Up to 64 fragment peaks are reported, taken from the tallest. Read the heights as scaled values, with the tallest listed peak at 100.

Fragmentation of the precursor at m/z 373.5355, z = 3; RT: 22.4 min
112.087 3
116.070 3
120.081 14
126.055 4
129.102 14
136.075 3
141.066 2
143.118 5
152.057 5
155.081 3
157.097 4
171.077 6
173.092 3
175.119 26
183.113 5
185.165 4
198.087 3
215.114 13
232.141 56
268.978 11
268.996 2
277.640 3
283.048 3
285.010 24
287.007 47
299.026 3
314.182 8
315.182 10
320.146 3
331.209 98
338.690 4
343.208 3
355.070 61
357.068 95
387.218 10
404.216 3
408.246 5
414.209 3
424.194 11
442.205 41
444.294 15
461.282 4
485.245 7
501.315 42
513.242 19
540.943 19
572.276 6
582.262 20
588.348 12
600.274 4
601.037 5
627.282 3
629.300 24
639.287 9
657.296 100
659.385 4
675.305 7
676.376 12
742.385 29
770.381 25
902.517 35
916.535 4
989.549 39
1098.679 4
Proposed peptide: ESSRASGLVGR
Confidence in the match: almost certain, 99%
PTMs: none
Monoisotopic mass: 1117.5840 Da
Share of listed intensity explained: 53%
Cleavages seen: 10 of 10
From protein: SUN domain-containing protein 2 (SUN2, Q9UH99)
Protein's organism: Homo sapiens
Precursor neutral mass: 1117.585 Da
Stretches of unproven order: none
Assigned peaks: 657.30 (b7-H2O), 331.21 (y3), 232.14 (y2), 501.32 (y5), 442.21 (b4-H2O), 989.55 (y10), 902.52 (y9), 175.12 (y1), 770.38 (b8-H2O), 513.24 (b5-H2O), 444.29 (y4), 129.10 (VG-CO internal), 215.11 (y2-NH3), 588.35 (y6), 314.18 (y3-NH3), 675.31 (b7), 408.25 (y8^2+), 600.27 (b6-H2O), 659.39 (y7), 157.10 (VG internal), 112.09 (R-NH3 immonium)

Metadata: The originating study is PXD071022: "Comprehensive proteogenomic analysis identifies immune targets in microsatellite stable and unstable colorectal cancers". The sample originates from Homo sapiens. Sample details: material: primary tumor tissue (colon); clinical group: colorectal adenocarcinoma; extract: HLA class I peptides (W6/32 immunoprecipitation). Data were acquired on peptides that had not been treated with a protease. The peptides were measured on Orbitrap Ascend.